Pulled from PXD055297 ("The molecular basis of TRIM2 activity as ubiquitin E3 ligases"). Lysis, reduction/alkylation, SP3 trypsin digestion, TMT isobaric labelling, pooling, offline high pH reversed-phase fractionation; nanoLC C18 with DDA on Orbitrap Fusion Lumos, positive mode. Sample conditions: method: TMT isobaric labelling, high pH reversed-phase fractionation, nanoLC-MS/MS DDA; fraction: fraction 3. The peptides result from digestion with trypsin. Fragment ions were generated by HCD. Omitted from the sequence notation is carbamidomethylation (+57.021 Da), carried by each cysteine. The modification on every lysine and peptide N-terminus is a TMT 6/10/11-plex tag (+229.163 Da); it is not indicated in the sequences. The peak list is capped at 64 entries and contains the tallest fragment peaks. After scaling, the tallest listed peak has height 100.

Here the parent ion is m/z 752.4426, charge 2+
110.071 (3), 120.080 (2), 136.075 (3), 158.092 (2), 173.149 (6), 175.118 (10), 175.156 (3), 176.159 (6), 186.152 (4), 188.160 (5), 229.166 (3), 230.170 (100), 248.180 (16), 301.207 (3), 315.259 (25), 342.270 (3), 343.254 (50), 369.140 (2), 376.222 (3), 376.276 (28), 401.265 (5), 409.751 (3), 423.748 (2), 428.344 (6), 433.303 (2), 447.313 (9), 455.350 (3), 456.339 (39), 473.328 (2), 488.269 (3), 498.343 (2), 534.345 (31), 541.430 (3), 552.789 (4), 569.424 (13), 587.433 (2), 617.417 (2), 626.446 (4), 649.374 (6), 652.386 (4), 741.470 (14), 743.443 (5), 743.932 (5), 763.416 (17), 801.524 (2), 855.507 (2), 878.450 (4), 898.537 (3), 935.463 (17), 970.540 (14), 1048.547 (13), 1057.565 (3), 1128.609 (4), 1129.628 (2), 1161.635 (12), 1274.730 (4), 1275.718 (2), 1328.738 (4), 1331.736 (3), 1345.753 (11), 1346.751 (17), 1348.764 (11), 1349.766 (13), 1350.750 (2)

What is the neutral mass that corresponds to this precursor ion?
In daltons, 1502.871, from (m/z − 1.00728) × 2.

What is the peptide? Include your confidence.
LLLGDNDSAK
Probability: 99%

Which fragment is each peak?
230.17 (tag ion), 315.26 (a1), 343.25 (b1), 376.28 (y1), 428.34 (a2), 447.31 (y2), 456.34 (b2), 534.35 (y3), 541.43 (a3), 569.42 (b3), 626.45 (b4), 649.37 (y4), 741.47 (b5), 743.44 (parent-H2O++), 743.93 (parent-NH3++), 763.42 (y5), 855.51 (b6), 878.45 (y6), 935.46 (y7), 970.54 (b7), 1048.55 (y8), 1057.57 (b8), 1128.61 (b9), 1161.64 (y9)

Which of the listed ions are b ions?
b1, b2, b3, b4, b5, b6, b7, b8 and b9.

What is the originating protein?
Aspartyl/asparaginyl beta-hydroxylase (Asph, Q8BSY0, Mus musculus), residues 448 to 457.

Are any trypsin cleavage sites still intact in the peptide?
Count: 0.